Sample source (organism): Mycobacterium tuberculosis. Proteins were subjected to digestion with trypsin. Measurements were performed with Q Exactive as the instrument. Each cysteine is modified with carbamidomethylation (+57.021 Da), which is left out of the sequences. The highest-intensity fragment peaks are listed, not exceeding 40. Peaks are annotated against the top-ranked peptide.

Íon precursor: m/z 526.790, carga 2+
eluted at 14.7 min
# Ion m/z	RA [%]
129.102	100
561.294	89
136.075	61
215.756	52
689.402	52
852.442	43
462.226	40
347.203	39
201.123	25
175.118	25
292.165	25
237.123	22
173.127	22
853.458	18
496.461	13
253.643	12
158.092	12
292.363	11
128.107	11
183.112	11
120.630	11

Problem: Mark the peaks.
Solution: y1 +R 175.118, y3 +AT 347.203, y4 +D 462.226, y5 +V 561.294, y6 +K 689.402, y7 +Y 852.442, b2 +VT 201.123, y1-NH3 158.092, b2-H2O 183.112, a2 173.127, YK internal 292.165, imm(Y) 136.075

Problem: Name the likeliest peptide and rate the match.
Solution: VTYKVDATR
Chance of being right: 99%

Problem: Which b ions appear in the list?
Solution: b2.